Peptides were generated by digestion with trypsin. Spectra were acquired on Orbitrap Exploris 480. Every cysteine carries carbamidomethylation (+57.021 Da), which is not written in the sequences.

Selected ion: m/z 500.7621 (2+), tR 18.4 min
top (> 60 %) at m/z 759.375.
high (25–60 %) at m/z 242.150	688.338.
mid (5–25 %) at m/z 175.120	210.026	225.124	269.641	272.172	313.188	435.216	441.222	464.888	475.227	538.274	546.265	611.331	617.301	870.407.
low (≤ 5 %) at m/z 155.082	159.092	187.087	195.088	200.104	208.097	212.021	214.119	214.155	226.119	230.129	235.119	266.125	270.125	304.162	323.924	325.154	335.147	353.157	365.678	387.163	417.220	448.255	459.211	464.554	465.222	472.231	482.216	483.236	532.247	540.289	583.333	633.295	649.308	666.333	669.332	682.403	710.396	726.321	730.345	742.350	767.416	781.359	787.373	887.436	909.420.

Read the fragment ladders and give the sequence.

The precursor ion (m/z 500.7621, charge 2+) has a neutral mass of 999.510 Da.

y ladder, starting at 19.018 for water plus a proton, read from the C-terminus:
y1 175.120: +156.102 = R
y(n) 475.227: +300.107 = maybe H + Y, or N + W; order not shown
y(n) 546.265: +71.038 = A
y(n) 617.301: +71.036 = A
y(n) 688.338: +71.037 = A
y(n) 759.375: +71.037 = A
y(n) 887.436: +128.061 = Q
From the final y ion to the full peptide (MH+): 113.08 = L/I

b series, read from the N-terminus, beginning at a proton (1.007):
b2 242.150: +241.143 = maybe L/I + Q; order not shown
b3 313.188: +71.038 = A

That gives LQAAAA[gap 300.107]R; these steps do not settle the rest. I and L are not distinguished.

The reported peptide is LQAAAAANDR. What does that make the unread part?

300.107 Da is AND, whose residues add up to 300.107.
The whole peptide comes to 999.510 Da, against 999.510 measured.

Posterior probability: 99%
Identified fragments: {"y8": 759.375, "y7": 688.338, "b2": 242.150, "y6": 617.301, "y1": 175.120, "y5": 546.265, "y9-H2O^2": 435.216, "y9-NH3": 870.407, "b3": 313.188, "y4": 475.227, "b2-NH3": 225.124, "y9": 887.436, "y3-NH3": 387.163, "internal QA": 200.104, "y8-NH3": 742.350, "a2": 214.155, "internal AAA": 214.119}